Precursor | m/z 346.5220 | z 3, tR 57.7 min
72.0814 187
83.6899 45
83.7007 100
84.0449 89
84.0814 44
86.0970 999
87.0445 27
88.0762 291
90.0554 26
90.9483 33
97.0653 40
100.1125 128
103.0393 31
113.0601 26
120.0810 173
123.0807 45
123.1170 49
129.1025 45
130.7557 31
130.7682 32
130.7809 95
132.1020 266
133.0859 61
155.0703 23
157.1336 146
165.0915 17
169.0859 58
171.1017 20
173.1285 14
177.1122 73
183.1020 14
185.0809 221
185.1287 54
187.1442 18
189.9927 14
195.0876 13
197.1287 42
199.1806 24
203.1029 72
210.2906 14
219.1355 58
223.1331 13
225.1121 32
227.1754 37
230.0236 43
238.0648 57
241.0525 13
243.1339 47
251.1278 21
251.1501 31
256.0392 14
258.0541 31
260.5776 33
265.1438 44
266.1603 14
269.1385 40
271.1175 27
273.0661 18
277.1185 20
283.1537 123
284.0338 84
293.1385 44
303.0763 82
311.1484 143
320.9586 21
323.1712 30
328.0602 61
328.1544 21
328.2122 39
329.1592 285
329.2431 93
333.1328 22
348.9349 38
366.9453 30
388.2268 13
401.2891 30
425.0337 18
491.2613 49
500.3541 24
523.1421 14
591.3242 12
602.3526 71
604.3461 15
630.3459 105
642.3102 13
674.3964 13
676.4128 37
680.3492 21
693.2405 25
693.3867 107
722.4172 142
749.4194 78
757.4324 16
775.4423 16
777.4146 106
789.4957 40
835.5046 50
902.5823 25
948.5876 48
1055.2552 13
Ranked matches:
- KHHGAVFEL (95%)
Modifications: none; Molecular formula: C48H72N14O12; Calculated mass: 1036.5454 Da; Backbone bonds with an ion: 4 of 8; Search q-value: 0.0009; Protein match: Integrin alpha-E (ITGAE, P38570); Residues: 484-492; Stretches of unproven order: K1-H2, H3-V6
What each peak is: {"72.08": "immonium V", "84.04": "immonium E-H2O", "84.08": "immonium K-NH3", "86.10": "immonium L/I", "120.08": "immonium F", "132.10": "y(1)+", "243.13": "y(2)-H2O+", "266.16": "b(2)+", "602.35": "a(6)+", "630.35": "b(6)+", "749.42": "a(7)+", "777.41": "b(7)+"}

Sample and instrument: Species sampled: Homo sapiens. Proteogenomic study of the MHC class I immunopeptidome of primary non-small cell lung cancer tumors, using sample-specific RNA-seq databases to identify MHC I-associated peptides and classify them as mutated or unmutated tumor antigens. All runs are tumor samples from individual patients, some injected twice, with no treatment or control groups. Recorded for this sample: material: lung tumor tissue; clinical group: non-small cell lung carcinoma; extract: MHC class I immunoprecipitation (W6/32), eluted peptides. Data were acquired on peptides that had not been treated with a protease. Instrument used: orbitrap.